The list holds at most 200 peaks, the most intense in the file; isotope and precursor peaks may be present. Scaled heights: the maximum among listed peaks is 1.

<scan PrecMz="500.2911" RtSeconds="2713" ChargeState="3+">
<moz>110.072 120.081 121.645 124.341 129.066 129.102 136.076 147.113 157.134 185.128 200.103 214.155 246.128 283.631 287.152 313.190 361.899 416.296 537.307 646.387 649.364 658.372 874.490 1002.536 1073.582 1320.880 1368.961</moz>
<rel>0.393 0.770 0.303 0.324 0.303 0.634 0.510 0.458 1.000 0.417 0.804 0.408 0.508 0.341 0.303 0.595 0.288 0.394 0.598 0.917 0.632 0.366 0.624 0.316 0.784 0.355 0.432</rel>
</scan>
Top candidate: LAQIAQDITELRK [confident]
Formula: C65H115N19O21; Precursor mass error: -0.0 ppm; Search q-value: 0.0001; Source protein: FACT complex subunit (ASPBRDRAFT_195684, A0A1L9UN96); Position in protein: 620-632; Taxon: Aspergillus brasiliensis; Observed mass: 1497.851 Da; Residues the ladder does not order: L1-A2, D7-I8, T9-E10, L11-R12
Fragment assignments:
y1: 147.113
y3: 416.296
y5: 646.387
y7: 874.490
y8: 1002.536
y9: 1073.582
y9^2+: 537.307
b2: 185.128
b3: 313.190
y1-18: 129.102
y11-17^2+: 649.364
a2: 157.134
internal-AQ: 200.103

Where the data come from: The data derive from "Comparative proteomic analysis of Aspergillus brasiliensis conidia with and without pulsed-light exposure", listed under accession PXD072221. Species sampled: Aspergillus brasiliensis CBS 101740. Sample conditions: strain: CBS 101740; material: conidia; treatment: untreated control; dose: 0 J/cm2. Enzymatic digestion was performed using trypsin. The instrument was Q Exactive HF.